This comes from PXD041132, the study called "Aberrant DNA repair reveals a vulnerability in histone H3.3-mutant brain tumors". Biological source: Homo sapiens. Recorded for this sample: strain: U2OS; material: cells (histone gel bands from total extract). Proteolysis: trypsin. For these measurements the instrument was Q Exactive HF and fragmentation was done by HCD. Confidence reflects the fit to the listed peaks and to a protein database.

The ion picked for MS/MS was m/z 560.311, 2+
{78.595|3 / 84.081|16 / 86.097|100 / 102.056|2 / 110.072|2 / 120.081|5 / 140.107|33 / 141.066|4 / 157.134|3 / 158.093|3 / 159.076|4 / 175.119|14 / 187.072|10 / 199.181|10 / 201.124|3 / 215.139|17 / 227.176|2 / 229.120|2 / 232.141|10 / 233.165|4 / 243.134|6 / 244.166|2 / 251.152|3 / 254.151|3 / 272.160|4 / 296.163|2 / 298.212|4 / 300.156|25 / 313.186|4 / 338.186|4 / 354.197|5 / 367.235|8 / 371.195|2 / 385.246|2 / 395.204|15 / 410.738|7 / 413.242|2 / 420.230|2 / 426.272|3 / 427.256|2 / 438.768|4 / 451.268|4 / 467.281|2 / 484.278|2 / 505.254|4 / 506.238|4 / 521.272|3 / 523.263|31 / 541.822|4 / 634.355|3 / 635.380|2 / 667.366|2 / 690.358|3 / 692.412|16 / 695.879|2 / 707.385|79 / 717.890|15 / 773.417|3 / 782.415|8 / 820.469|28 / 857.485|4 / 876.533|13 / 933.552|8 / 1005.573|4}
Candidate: ADLIK(prop)QYGR
Assignment confidence: highly likely
Competing matches: none
Elemental formula: C50H82N14O15
Matched intensity: 65%
Bond coverage: 7 of 8
Organism: Homo sapiens
Interpreted peaks:
* 86.097 = Imm-L/I
* 158.093 = y1-NH3+
* 159.076 = a2+
* 175.119 = y1+
* 187.072 = b2+
* 199.181 = internal LI-CO
* 201.124 = internal DL-CO
* 227.176 = internal LI
* 229.120 = internal DL
* 232.141 = y2+
* 272.160 = a3+
* 298.212 = internal IK(prop)
* 300.156 = b3+
* 313.186 = internal K(prop)Q
* 354.197 = y5++
* 385.246 = a4+
* 395.204 = y3+
* 410.738 = y6++
* 413.242 = b4+
* 426.272 = internal IK(prop)Q
* 467.281 = y7++
* 505.254 = y4-H2O+
* 506.238 = y4-NH3+
* 523.263 = y4+
* 690.358 = y5-NH3+
* 707.385 = y5+
* 820.469 = y6+
* 933.552 = y7+